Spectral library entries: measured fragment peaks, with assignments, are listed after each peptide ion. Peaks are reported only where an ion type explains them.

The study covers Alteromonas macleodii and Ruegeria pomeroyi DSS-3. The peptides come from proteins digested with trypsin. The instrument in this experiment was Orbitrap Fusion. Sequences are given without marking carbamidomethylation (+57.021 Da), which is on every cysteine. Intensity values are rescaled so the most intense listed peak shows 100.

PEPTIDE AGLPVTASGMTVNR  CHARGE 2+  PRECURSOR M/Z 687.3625
169.133  64.8 PV-CO internal
173.092  3.0 TA internal
175.119  15.1 y1
197.128  36.6 PV internal
201.123  5.7 VT internal
242.150  6.1 b3
268.165  3.1 GLP internal
272.135  3.6 y2-NH3
280.165  10.4 PVT-H2O internal
289.162  4.2 y2
298.176  19.2 PVT internal
311.207  3.1 a4
339.202  4.1 b4
369.212  5.8 PVTA internal
388.231  3.1 y3
456.246  2.9 PVTAS internal
489.278  7.7 y4
509.265  2.8 y10-H2O^2
557.788  9.3 y11-H2O^2
566.792  14.3 y11^2
620.313  6.0 y5
677.339  23.9 y6
764.371  45.1 y7
835.408  41.0 y8
918.439  6.0 y9-H2O
936.456  100.0 y9
1035.526  22.1 y10
1132.577  34.3 y11
Certainty: 0.99

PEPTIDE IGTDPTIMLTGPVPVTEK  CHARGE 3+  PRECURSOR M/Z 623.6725
155.081  10.7 GP internal
159.076  7.1 GT internal
169.133  23.0 PV-CO internal
171.113  10.9 b2
181.097  8.0 PT-H2O internal
187.144  4.2 TI-CO internal
197.128  18.7 PV internal
199.107  6.2 PT internal
201.123  3.4 VT internal
215.139  4.2 TI internal
217.137  7.5 IM-CO internal
231.097  2.7 TE internal
245.132  6.0 IM internal
254.150  9.8 b3-H2O
258.144  3.5 y2-H2O
272.161  2.9 b3
276.155  4.3 y2
280.165  4.2 PVT-H2O internal
287.165  4.9 y5^2
294.181  10.9 PVP internal
296.124  4.0 TDP-H2O internal
298.176  7.8 PVT internal
312.191  11.3 PTI internal
314.134  3.1 TDP internal
355.198  2.8 TGPV internal
369.175  4.2 b4-H2O
377.202  25.2 y3
385.227  6.1 y7^2
387.188  9.6 b4
427.219  11.4 DPTI internal
443.232  7.6 PTIM internal
476.274  3.9 y4
555.313  7.7 y5-H2O
567.277  11.0 b6-H2O
573.324  100.0 y5
585.288  11.0 b6
670.379  2.8 a7
672.395  5.7 y6
680.362  11.4 b7-H2O
698.374  22.8 b7
769.444  25.6 y7
811.401  10.7 b8-H2O
826.466  26.8 y8
829.411  18.2 b8
927.514  21.7 y9
942.501  2.8 b9
1040.598  5.5 y10
1153.626  3.1 y11-H2O
Certainty: 0.99

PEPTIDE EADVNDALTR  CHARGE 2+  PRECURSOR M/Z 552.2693
158.092  2.3 y1-NH3
173.092  24.9 a2
175.119  16.4 y1
183.076  22.5 b2-H2O
187.072  2.4 AD internal
187.107  24.7 DV-CO internal
201.087  6.3 b2
214.118  2.8 VN internal
215.102  4.6 DV internal
230.077  5.0 ND internal
259.140  7.4 y2-NH3
276.166  19.0 y2
298.103  31.2 b3-H2O
301.114  7.3 NDA internal
316.113  12.5 b3
329.145  3.3 DVN internal
372.224  2.8 y3-NH3
389.250  17.3 y3
397.171  6.4 b4-H2O
414.197  1.6 NDAL internal
443.265  1.4 y4-NH3
444.170  1.4 DVND internal
460.287  48.3 y4
557.305  1.7 y5-H2O
558.291  1.8 y5-NH3
575.314  39.0 y5
626.239  3.2 b6-H2O
671.347  2.7 y6-H2O
672.331  18.7 y6-NH3
689.356  100.0 y6
771.397  2.9 y7-NH3
788.424  23.4 y7
886.427  2.9 y8-NH3
903.451  37.0 y8
974.489  4.5 y9
Certainty: 0.99

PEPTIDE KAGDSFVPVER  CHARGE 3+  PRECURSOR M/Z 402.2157
158.092  14.2 y1-NH3
175.119  82.1 y1
183.113  3.9 b2-NH3
250.645  25.1 y4^2
257.161  3.8 b3
287.134  6.2 y2-NH3
304.161  11.5 y2
372.187  6.7 b4
441.211  3.8 b5-H2O
459.221  10.0 b5
483.256  8.4 y4-NH3
500.282  100.0 y4
578.293  8.8 a6
588.275  6.2 b6-H2O
599.351  3.7 y5
606.287  29.8 b6
Certainty: 0.99

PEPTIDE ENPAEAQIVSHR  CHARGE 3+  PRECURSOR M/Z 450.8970
175.119  59.6 y1
216.098  7.2 a2
226.082  36.1 b2-H2O
227.066  7.0 b2-NH3
244.092  12.6 b2
249.643  7.0 y4^2
298.139  45.7 PAE internal
311.135  10.2 EAQ-H2O internal
312.180  9.8 y2
323.135  8.8 b3-H2O
329.146  7.5 EAQ internal
361.703  8.0 y6-NH3^2
369.176  22.9 PAEA internal
382.183  9.7 y3-NH3
399.210  100.0 y3
497.235  30.2 PAEAQ internal
498.280  90.5 y4
505.773  7.2 y9^2
554.299  19.5 y10^2
610.320  10.3 PAEAQI internal
611.364  50.7 y5
722.397  6.9 y6-NH3
739.420  24.2 y6
810.458  30.1 y7
939.500  28.7 y8
1010.537  22.3 y9
Certainty: 0.99